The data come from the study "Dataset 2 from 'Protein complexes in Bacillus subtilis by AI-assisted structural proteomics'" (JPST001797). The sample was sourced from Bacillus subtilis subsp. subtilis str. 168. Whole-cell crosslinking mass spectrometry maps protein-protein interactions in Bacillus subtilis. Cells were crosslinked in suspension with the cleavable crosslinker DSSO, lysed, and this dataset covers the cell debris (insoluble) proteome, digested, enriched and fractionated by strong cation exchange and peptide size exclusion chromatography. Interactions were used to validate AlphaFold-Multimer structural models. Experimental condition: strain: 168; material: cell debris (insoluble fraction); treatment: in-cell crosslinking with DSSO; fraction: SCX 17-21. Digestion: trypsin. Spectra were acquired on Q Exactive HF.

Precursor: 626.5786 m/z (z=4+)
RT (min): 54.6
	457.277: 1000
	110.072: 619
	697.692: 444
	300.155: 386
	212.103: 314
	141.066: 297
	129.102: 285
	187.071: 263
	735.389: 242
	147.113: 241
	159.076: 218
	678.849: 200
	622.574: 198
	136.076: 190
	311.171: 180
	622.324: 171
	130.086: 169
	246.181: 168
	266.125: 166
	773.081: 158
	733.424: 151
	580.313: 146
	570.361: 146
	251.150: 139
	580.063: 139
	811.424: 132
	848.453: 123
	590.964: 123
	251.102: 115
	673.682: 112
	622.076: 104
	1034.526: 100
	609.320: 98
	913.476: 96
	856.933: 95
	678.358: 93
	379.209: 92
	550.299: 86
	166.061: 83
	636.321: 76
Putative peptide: ADLIHQINELHENKDYLPNVK - 0.99
Mods: none | Formula: C111H175N31O35 | Calculated monoisotopic mass: 2502.2867 Da | Precursor error: -0.6 ppm | Matched intensity: 92% | Protein's organism: Bacillus subtilis | Observed mass: 2502.285 Da | Order not shown by the fragments: N8-E9, H11-K14, P18-N19
Peak labels:
110.072  Imm-H
129.102  y1-H2O
130.086  y1-NH3
136.076  Imm-Y
147.113  y1
159.076  a2
187.071  b2
212.103  internal PN
246.181  y2
251.150  internal IH
266.125  internal HQ
300.155  b3
311.171  internal PNV
379.209  internal IHQ
457.277  y4
550.299  b5
570.361  y5
580.063  y19 4+
580.313  y19 4+ 13C
590.964  b15 3+
609.320  y15 3+
622.076  precursor-H2O 4+
622.324  precursor-NH3 4+
622.574  precursor-NH3 4+ 13C
678.358  b6
678.849  y11 2+
697.692  y17 3+
733.424  y6
735.389  y12 2+
773.081  y19 3+
811.424  y20 3+
848.453  y7
856.933  y14 2+
913.476  y15 2+
1034.526  b9